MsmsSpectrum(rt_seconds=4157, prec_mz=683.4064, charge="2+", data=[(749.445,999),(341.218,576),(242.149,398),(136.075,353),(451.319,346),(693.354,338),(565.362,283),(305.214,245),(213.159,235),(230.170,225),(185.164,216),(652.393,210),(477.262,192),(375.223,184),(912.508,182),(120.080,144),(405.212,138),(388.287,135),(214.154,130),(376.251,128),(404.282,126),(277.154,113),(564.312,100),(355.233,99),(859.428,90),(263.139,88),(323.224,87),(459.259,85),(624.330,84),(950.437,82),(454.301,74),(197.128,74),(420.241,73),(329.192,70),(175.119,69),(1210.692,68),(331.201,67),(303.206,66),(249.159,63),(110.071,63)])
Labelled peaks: 451.319 y1 | 565.362 y2 | 652.393 y3 | 749.445 y4 | 375.223 y4^2 | 912.508 y5 | 213.159 b2 | 341.218 b3 | 454.301 b4 | 185.164 a2 | 214.154 int(LQ-CO) | 242.149 int(LQ) | 249.159 int(LY-CO) | 277.154 int(LY) | 355.233 int(LQL) | 405.212 int(QLY) | 136.075 Y immonium | 305.214 tag ion
Sequence: VLQLYPSNK(tmtpro)
Estimated probability: 0.99
Runners-up: none
PTMs: a TMTpro tag on K9 | Molecular formula: C57[13C]7H105N13[15N]2O17 | Matched intensity: 66% | Protein match: Peptidyl-prolyl cis-trans isomerase FKBP4 (Fkbp4, P30416) | Protein positions: 379-387 | Organism: Mus musculus

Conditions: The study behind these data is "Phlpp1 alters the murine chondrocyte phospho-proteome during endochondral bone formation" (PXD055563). The sample derives from Mus musculus. Proteins were digested with trypsin. Acquisition was done on Orbitrap Fusion Lumos.